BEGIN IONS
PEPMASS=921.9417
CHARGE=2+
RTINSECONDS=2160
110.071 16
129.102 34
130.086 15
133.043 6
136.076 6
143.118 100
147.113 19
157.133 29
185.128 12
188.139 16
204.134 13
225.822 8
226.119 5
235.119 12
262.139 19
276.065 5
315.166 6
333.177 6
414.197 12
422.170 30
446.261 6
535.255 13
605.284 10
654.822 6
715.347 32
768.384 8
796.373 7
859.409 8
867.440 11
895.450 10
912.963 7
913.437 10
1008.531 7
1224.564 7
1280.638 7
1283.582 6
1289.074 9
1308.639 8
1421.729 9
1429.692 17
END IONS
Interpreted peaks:
147.113 y1
262.139 y2
422.170 y3
535.255 y4
1429.692 y11
715.347 y11++
414.197 b3
605.284 b9++
1308.639 b10
654.822 b10++
1421.729 b11
129.102 y1-H2O
130.086 y1-NH3
143.118 a1
1280.638 a10
913.437 p-NH3++
235.119 internal-PH
276.065 internal-C[Carbamidomethyl]D
796.373 internal-PHEREF
110.071 imm(H)
133.043 imm(C(cam))
Suggested sequence: [Carbamidomethyl]-LQDPHEREFVIC[Carbamidomethyl]DK
Certainty: 35%

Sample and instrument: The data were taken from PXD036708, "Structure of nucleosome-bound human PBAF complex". The sample was sourced from Homo sapiens. Experimental condition: strain: Expi293F; material: purified recombinant PBAF complex bound to acetylated nucleosome; treatment: DSS cross-linking with ADP-BeF3. The sample was digested using trypsin. These are HCD spectra acquired on Q Exactive.